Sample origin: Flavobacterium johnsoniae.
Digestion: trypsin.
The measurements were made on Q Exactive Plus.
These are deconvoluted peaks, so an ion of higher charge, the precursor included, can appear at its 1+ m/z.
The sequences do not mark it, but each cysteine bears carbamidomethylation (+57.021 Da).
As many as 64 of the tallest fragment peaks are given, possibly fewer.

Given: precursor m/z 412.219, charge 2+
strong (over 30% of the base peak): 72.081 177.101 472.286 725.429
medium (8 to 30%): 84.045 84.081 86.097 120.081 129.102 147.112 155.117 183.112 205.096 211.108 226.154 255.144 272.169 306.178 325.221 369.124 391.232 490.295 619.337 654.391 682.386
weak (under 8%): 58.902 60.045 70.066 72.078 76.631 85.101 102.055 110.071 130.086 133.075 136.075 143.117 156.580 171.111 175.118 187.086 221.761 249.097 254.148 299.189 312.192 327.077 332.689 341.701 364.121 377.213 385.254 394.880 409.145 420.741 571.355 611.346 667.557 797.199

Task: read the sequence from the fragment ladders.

Precursor (2+) at m/z 412.219: neutral mass 822.423 Da.

y-ion ladder, read starting at the C-terminus, from H2O plus a proton (19.018):
y1 175.118: +156.100 = R
y3 377.213: +202.095 = possibly A + M, or T + T (order not shown)
y4 490.295: +113.082 = L/I
y5 619.337: +129.042 = E
Remainder from the last y ion to MH+: 204.09 = possibly F + G (order not shown)

Sequence with mass gaps: <204.09>EL<202.095>R. L = Leu or Ile.

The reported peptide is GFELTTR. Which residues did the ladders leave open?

204.09 = GF (calculated 204.090)
202.095 = TT (calculated 202.095)
Peptide mass: 822.424 Da (calculated).

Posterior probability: 90%
Matched peaks: 175.118 (y1); 377.213 (y3); 490.295 (y4); 619.337 (y5); 205.096 (b2); 472.286 (y4-H2O); 187.086 (b2-H2O); 177.101 (a2); 84.045 (E-H2O immonium); 86.097 (L/I immonium); 102.055 (E immonium); 120.081 (F immonium)